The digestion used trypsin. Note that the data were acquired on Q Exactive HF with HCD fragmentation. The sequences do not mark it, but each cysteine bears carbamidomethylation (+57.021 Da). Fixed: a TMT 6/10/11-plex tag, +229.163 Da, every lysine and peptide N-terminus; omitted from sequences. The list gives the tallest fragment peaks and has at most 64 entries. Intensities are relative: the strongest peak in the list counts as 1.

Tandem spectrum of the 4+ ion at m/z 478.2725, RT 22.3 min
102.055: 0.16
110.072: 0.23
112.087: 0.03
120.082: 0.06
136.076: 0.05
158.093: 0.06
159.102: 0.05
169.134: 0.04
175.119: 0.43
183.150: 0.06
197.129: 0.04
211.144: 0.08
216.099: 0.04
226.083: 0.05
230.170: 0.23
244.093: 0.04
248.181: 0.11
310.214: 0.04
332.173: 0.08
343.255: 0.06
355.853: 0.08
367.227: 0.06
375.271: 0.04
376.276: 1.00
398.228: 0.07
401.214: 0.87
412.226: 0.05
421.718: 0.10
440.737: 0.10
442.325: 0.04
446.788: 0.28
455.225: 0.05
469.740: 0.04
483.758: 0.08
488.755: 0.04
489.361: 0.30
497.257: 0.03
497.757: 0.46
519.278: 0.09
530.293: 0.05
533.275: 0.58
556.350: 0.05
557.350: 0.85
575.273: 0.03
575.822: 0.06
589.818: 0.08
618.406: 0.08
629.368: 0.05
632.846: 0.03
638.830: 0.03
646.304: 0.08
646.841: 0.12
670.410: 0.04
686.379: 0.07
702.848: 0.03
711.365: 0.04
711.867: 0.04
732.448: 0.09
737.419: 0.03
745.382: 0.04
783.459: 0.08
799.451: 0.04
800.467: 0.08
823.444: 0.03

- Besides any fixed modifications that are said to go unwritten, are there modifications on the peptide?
  Nope.

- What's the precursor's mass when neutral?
  It is 1909.061 Da, since (m/z − 1.00728) × 4 gives that value.

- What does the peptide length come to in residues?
  Residue count: 13.

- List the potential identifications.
  HYVGHGNAINELK 0.99

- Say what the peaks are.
  102.055 (Imm-E); 110.072 (Imm-H); 136.076 (Imm-Y); 216.099 (int NE-CO); 226.083 (int NE-H2O); 230.170 (tag ion); 244.093 (int NE); 332.173 (b7+++); 355.853 (b8+++); 367.227 (b1); 376.276 (y1); 412.226 (b5++); 440.737 (b6++); 488.755 (b7-H2O++); 489.361 (y2); 497.757 (b7++); 530.293 (b2); 533.275 (b8++); 589.818 (b9++); 618.406 (y3); 629.368 (b3); 632.846 (y10-NH3++); 646.841 (b10++); 686.379 (b4); 702.848 (b11-NH3++); 711.365 (b11++); 711.867 (b11++ M+1); 732.448 (y4); 823.444 (b5)

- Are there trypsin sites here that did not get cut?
  No missed cleavages.

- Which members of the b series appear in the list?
  b1, b2, b3, b4, b5, b6, b7, b8, b9, b10 and b11.

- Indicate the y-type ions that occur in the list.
  y1, y2, y3 and y4.